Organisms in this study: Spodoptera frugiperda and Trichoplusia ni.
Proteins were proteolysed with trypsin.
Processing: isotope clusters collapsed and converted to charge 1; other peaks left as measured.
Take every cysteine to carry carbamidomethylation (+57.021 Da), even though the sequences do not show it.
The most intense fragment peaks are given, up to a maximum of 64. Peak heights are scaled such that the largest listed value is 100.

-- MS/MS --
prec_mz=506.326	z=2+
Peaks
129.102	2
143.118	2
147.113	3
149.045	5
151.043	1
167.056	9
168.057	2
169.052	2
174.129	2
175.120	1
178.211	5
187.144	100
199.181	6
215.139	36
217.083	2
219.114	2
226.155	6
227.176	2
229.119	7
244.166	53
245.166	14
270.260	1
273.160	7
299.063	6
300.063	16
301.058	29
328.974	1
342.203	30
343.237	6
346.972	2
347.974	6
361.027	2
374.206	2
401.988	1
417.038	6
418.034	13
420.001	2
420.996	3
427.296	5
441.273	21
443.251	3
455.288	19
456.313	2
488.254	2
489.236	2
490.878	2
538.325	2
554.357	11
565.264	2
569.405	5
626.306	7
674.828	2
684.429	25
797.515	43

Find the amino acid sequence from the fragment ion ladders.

Precursor at m/z 506.326 and 2+, hence neutral mass 1010.637 Da.

y series, read from the C-terminus, beginning at water plus a proton (19.018):
y1 147.113: +128.095 = K
y2 244.166: +97.053 = P
y3 343.237: +99.071 = V
y4 456.313: +113.076 = L/I
y5 569.405: +113.092 = L/I
y6 684.429: +115.024 = D
y7 797.515: +113.086 = L/I
From the final y ion to the whole peptide (MH+): 214.13 = tentatively L/I + T, order unknown

Here is the b series, read from the N-terminus and starting from a proton (1.007):
b2 215.139: +214.132 = tentatively L/I + T, order unknown
b4 443.251: +228.112 = tentatively D + L/I, or E + V, or M + P, order unknown

Partial sequence: [214.132 Da]LDLLVPK. L = Leu or Ile.

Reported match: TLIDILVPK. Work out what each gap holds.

214.132 Da is TL, whose residues add up to 214.132.
Total: 1010.638 Da calculated, 1010.637 Da from the precursor.

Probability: 99%
Peak labels:
147.113 y1+
244.166 y2+
343.237 y3+
456.313 y4+
569.405 y5+
684.429 y6+
797.515 y7+
215.139 b2+
443.251 b4+
129.102 y1-H2O+
226.155 y2-H2O+
538.325 b5-H2O+
187.144 a2+
199.181 LI-CO internal
227.176 LI internal
229.119 ID internal
342.203 LID internal
441.273 DILV internal
455.288 LIDI internal